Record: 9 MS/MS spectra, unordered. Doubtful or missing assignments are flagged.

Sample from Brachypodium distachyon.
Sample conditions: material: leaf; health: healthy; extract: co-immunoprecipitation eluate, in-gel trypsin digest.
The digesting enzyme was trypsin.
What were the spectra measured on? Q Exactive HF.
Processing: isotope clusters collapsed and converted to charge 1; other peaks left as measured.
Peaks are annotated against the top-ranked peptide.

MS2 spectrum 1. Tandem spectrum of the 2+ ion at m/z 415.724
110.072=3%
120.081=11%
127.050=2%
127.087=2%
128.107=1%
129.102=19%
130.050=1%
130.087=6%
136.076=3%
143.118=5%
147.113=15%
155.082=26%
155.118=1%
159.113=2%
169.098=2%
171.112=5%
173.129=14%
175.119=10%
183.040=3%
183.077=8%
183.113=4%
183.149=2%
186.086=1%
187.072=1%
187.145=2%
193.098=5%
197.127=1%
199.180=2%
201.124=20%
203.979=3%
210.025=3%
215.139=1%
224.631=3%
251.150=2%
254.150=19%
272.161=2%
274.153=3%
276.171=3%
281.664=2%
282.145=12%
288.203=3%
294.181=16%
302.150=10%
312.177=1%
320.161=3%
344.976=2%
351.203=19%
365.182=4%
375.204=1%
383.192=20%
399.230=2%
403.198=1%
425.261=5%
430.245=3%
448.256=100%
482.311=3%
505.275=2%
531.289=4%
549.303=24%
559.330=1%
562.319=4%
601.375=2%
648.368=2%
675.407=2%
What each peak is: y1+ +K = 147.113, y2+ +F = 294.181, y3+ +G = 351.203, y4+ +P = 448.256, y4++ = 224.631, y5+ +T = 549.303, y6+ +V = 648.368, b2+ +[Gln->pyro-Glu]-QA = 183.077, b3+ +V = 282.145, b4+ +T = 383.192, y1-H2O+ = 129.102, y1-NH3+ = 130.087, y2-H2O+ = 276.171, y4-H2O+ = 430.245, y5-H2O+ = 531.289, b4-H2O+ = 365.182, a2+ = 155.082, a3+ = 254.150, internal-AV-CO = 143.118, internal-AV = 171.112, internal-VT-CO = 173.129, internal-VT-H2O = 183.113, internal-VT = 201.124, internal-AVT = 272.161, internal-PGF = 302.150, internal-TPGF = 403.198, imm(F) = 120.081
Hits: {"[Gln->pyro-Glu]-QAVTPGFK": 0.99}

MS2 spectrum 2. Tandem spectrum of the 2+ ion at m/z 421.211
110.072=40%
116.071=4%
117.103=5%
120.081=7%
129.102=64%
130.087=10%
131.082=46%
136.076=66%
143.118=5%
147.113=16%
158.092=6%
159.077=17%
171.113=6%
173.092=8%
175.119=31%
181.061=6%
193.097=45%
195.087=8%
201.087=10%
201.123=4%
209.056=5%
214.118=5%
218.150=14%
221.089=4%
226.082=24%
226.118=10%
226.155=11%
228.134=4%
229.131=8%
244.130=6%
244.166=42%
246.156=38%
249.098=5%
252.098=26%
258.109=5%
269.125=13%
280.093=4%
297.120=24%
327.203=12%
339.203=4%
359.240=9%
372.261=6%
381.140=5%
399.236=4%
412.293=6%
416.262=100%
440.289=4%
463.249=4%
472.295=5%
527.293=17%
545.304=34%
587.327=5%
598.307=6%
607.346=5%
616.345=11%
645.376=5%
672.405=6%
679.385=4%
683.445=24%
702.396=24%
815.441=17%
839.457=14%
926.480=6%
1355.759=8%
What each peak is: y1+ +R = 175.119, y2+ +A = 246.156, y3+ +L = 359.240, y4+ +G = 416.262, y5+ +E = 545.304, y6+ +A = 616.345, b2+ +[Gln->pyro-Glu]-QN = 226.082, b3+ +A = 297.120, y1-NH3+ = 158.092, y2-NH3+ = 229.131, y4-NH3+ = 399.236, y5-H2O+ = 527.293, b2-NH3+ = 209.056, b3-NH3+ = 280.093, a3+ = 269.125, internal-AEG = 258.109
Hits: {"[Gln->pyro-Glu]-QNAEGLAR": 0.99}

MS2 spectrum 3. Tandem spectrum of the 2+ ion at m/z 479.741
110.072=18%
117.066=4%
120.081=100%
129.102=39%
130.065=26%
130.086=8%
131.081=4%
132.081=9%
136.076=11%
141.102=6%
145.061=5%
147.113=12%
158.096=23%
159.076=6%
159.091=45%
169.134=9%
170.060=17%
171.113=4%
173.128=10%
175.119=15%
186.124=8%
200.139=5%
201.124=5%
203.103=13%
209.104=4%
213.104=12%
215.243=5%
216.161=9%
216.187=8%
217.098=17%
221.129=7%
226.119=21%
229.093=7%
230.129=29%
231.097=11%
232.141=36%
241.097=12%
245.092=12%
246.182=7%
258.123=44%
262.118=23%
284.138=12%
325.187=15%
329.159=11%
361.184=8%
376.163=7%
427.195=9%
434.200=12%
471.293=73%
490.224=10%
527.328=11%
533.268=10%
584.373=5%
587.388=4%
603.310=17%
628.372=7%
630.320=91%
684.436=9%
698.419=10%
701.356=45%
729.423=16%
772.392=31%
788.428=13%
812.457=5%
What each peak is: y1+ +R = 175.119, y2+ +G = 232.141, y4+ +SD = 434.200, y5+ +V = 533.268, y6+ +P = 630.320, y7+ +A = 701.356, y8+ +A = 772.392, b2+ +WA = 258.123, b3+ +A = 329.159, a2+ = 230.129, imm(W) = 159.091
Hits: {"WAAPVSDGR": 0.99}

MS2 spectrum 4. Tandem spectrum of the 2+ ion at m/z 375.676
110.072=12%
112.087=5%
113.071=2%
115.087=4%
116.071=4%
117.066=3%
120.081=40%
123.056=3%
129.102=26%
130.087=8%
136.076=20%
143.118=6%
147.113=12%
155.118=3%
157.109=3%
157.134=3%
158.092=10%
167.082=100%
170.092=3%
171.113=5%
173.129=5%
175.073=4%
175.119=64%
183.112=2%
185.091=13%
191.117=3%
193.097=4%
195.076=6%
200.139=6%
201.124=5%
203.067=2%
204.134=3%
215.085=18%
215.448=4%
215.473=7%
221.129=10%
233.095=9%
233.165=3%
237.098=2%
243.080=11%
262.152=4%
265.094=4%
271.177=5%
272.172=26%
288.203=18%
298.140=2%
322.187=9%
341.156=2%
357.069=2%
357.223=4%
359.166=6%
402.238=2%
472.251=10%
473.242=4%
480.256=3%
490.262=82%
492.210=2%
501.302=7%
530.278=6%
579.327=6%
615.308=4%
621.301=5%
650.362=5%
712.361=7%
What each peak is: no ion series assigned
Hits: unassigned

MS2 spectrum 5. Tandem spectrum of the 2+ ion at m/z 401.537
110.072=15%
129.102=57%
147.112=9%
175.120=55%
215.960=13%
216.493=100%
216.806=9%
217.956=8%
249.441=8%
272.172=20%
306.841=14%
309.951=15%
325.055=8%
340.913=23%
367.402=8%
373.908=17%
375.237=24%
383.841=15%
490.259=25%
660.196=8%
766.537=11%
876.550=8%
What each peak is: no ion series assigned
Hits: unassigned

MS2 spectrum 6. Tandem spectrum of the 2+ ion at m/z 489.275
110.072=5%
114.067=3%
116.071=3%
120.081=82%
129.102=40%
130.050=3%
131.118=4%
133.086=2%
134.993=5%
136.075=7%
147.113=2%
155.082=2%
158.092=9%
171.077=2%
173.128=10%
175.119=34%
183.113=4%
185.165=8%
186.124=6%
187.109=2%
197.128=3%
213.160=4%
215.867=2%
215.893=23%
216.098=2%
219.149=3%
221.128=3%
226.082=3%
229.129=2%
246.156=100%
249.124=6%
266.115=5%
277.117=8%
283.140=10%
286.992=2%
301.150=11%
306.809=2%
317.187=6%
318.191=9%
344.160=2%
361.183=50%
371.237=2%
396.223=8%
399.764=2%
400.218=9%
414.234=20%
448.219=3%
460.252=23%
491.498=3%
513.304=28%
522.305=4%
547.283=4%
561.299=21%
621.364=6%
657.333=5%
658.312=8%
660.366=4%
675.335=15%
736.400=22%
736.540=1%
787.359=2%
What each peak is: no ion series assigned
Hits: not identified

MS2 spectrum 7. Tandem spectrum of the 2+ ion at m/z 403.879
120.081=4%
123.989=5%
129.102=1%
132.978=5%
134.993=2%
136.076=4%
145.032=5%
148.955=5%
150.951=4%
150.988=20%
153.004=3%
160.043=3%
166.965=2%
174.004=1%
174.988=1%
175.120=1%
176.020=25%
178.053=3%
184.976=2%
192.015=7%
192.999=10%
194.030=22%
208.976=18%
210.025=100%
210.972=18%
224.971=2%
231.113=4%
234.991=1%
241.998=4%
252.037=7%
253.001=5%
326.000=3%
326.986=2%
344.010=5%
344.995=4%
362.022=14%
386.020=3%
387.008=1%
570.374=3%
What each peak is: no ion series assigned
Hits: unidentified

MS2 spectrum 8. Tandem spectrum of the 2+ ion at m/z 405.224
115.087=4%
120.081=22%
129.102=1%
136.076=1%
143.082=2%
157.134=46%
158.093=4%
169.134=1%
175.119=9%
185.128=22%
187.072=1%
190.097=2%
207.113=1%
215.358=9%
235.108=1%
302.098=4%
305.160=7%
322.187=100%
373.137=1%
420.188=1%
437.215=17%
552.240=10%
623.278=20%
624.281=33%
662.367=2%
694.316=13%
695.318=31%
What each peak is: no ion series assigned
Hits: unidentified

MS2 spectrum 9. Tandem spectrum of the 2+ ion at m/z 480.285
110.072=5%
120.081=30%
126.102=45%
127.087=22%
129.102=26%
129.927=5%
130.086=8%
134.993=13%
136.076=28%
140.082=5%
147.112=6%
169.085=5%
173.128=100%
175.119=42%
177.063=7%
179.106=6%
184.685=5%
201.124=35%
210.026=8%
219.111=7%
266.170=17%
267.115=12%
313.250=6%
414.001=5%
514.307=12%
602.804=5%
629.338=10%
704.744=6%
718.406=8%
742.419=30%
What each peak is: no ion series assigned
Hits: none found